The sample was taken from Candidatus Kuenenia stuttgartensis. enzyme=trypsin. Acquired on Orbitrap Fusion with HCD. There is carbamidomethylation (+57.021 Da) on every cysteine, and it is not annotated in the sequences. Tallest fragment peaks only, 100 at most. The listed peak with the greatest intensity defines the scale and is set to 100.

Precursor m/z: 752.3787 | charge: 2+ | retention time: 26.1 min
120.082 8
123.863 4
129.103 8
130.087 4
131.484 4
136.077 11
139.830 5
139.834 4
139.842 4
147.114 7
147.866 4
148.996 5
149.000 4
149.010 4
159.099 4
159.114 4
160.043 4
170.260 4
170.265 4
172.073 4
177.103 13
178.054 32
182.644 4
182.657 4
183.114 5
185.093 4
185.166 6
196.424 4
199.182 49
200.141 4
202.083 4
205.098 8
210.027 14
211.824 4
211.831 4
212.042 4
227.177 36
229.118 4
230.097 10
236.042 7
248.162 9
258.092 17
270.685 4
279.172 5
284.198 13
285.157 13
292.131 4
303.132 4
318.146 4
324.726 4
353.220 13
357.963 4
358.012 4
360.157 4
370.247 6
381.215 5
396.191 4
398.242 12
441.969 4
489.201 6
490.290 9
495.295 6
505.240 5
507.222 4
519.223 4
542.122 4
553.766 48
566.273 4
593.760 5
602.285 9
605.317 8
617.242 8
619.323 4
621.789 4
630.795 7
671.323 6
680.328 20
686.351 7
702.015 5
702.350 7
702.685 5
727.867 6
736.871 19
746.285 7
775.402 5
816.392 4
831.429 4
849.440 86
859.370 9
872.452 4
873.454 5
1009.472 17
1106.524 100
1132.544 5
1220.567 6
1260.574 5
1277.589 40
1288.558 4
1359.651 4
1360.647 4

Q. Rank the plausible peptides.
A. ILGNPCPFDEITK
Certainty: confident, 99%
Could also be: none in contention

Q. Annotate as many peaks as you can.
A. y1 +K (147.114), y2 +T (248.162), y4 +EI (490.290), y5 +D (605.317), y7 +PF (849.440), y8 +C (1009.472), y8^2 (505.240), y9 +P (1106.524), y9^2 (553.766), y10 +N (1220.567), y11 +G (1277.589), b2 +IL (227.177), b3 +G (284.198), b4 +N (398.242), b5 +P (495.295), y1-H2O (129.103), y1-NH3 (130.087), y7-H2O (831.429), y11-NH3 (1260.574), b4-NH3 (381.215), a2 (199.182), a4 (370.247), internal GN (172.073), internal PC-CO (230.097), internal PC (258.092), internal LGN (285.157), internal PFD (360.157), internal PFDE (489.201), internal PFDEI (602.285), internal PCPFD (617.242), internal PCPFDE (746.285), imm(F) (120.082)

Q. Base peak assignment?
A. The peak at m/z 1106.524 is assigned to y9, which represents the last 9 residues (PCPFDEITK), charge 1+.

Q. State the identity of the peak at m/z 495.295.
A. m/z 495.295 is assigned as b5, that is, the first 5 residues (ILGNP), charge 1+.